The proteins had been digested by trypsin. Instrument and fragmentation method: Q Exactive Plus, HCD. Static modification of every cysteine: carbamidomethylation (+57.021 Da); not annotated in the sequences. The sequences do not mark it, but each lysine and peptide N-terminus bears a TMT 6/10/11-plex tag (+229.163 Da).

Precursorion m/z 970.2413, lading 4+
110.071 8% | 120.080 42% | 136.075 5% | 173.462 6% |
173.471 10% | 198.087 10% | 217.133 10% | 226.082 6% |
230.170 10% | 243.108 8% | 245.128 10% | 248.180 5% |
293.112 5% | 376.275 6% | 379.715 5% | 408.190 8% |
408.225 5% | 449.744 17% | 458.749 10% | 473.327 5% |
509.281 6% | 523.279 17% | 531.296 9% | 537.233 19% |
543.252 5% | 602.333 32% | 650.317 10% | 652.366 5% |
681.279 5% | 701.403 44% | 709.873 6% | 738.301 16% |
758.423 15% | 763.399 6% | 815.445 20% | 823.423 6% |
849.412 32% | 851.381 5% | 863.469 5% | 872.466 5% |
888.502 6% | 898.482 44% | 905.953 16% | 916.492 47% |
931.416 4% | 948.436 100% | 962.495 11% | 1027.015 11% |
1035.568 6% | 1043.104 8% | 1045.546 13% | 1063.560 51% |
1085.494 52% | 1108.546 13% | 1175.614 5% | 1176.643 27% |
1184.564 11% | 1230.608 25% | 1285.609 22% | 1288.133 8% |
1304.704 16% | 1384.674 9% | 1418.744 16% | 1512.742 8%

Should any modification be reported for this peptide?
None to report.

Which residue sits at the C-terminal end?
It is arginine (R).

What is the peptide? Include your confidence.
ATEAVGGTFIQNPFYELLGQQVTVHPIGGACMSR
Match probability: 99%

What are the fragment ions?
y9 = 948.436, y10 = 1085.494, b9 = 1063.560, b8 = 916.492, b8-H2O = 898.482, b5 = 701.403, imm. F = 120.080, y16^2 = 849.412, b4 = 602.333, b10 = 1176.643, y22^2 = 1230.608, y12 = 1285.609, b7 = 815.445, int(PFYE) = 537.233, b11 = 1304.704, b12 = 1418.744, y7 = 738.301, y17^2 = 905.953, b6 = 758.423, b9-H2O = 1045.546, y20^2 = 1108.546, y18^2 = 962.495, y11 = 1184.564, y19^2 = 1027.015, int(PFYEL) = 650.317, whole tag = 230.170, int(PF) = 245.128, int(PF-CO) = 217.133, b3 = 531.296, y13 = 1384.674, int(QN) = 243.108, y14 = 1512.742, int(PFY) = 408.190, imm. H = 110.071, a9 = 1035.568, int(PFYELL) = 763.399, a8 = 888.502, y10^2 = 543.252, y6 = 681.279, int(YE) = 293.112, y8 = 851.381, imm. Y = 136.075, y9-NH3 = 931.416